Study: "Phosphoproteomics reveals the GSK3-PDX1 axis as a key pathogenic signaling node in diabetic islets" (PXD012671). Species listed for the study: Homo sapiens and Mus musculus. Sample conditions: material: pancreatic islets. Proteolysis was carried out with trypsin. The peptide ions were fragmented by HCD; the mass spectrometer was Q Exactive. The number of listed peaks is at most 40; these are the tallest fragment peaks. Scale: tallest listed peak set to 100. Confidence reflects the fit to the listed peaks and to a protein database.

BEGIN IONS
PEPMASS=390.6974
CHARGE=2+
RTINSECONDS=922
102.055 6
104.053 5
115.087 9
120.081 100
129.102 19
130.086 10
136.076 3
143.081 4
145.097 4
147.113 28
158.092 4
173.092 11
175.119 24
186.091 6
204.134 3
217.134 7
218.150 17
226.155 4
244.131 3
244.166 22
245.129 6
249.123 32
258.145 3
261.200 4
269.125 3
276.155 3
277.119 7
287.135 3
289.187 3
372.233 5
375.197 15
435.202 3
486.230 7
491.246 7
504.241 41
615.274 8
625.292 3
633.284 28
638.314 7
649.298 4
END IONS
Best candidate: AAFSQEK (95%)
Calculated mass: 779.3814 Da; Error: -1.4 ppm; Matched intensity: 41%; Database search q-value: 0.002; Source protein: STE20/SPS1-related proline-alanine-rich protein kinase (STK39, Q9UEW8); Position in protein: 398-404; Measured neutral mass: 779.380 Da; Stretches of unproven order: S4-Q5
Interpreted peaks: 147.113: y1 +K | 276.155: y2 +E | 491.246: y4 +SQ | 638.314: y5 +F | 143.081: b2 +AA | 129.102: y1-H2O | 130.086: y1-NH3 | 258.145: y2-H2O | 115.087: a2 | 102.055: E immonium | 120.081: F immonium